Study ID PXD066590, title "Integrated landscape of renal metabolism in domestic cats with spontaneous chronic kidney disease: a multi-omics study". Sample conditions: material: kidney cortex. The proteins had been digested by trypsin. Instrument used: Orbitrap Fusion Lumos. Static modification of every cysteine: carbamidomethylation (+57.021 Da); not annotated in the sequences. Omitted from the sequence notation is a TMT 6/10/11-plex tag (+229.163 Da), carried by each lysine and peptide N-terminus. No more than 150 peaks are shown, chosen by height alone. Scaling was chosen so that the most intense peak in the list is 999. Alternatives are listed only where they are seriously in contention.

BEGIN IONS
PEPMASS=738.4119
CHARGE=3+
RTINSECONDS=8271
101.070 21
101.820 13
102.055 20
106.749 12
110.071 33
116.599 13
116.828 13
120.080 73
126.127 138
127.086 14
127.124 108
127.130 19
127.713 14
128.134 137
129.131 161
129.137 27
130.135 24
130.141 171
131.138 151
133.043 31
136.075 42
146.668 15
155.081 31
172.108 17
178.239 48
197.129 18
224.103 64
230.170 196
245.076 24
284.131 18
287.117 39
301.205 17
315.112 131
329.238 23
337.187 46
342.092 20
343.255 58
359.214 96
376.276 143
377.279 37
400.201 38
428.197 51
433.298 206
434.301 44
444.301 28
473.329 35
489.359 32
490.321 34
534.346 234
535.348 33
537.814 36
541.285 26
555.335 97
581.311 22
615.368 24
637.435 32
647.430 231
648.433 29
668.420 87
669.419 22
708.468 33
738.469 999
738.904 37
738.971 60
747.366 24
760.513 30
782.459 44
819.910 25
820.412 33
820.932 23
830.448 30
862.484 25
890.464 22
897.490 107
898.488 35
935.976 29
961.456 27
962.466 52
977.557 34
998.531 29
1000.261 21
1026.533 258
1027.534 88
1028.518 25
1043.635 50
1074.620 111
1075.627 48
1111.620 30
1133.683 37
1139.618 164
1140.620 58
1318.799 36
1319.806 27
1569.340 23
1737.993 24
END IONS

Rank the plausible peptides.
EPVLNDELPGCIITGK
Reliability: almost certain

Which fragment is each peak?
Imm-E: 102.06
tag reporter: 126.13
internal-PG-CO: 127.09
tag reporter: 127.12
tag reporter: 127.13
tag reporter: 128.13
tag reporter: 129.13
tag reporter: 129.14
tag reporter: 130.14
tag reporter: 130.14
tag reporter: 131.14
Imm-C(cam): 133.04
internal-PG: 155.08
internal-PV: 197.13
whole tag: 230.17
internal-DE: 245.08
internal-PGC: 315.11
b1: 359.21
y1: 376.28
y1 13C: 377.28
internal-LPGC: 428.20
y2: 433.30
y2 13C: 434.30
y3: 534.35
y3 13C: 535.35
y8^2: 537.81
internal-PGCII: 541.29
b3: 555.34
y4: 647.43
y4 13C: 648.43
b4: 668.42
b4 13C: 669.42
y5: 760.51
b5: 782.46
b6: 897.49
b6 13C: 898.49
a7: 998.53
b7: 1026.53
b7 13C: 1027.53
y8: 1074.62
y8 13C: 1075.63
a8: 1111.62
b8: 1139.62
b8 13C: 1140.62

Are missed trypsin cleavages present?
No missed cleavages.

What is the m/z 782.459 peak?
m/z: 782.459 | Ion: b5 | Description: the first 5 residues (EPVLN), charge 1+

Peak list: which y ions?
y1, y2, y3, y4, y5 and y8.

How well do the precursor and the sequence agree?
The calculated m/z equals 738.4132; accordingly, the error equals -1.8 ppm.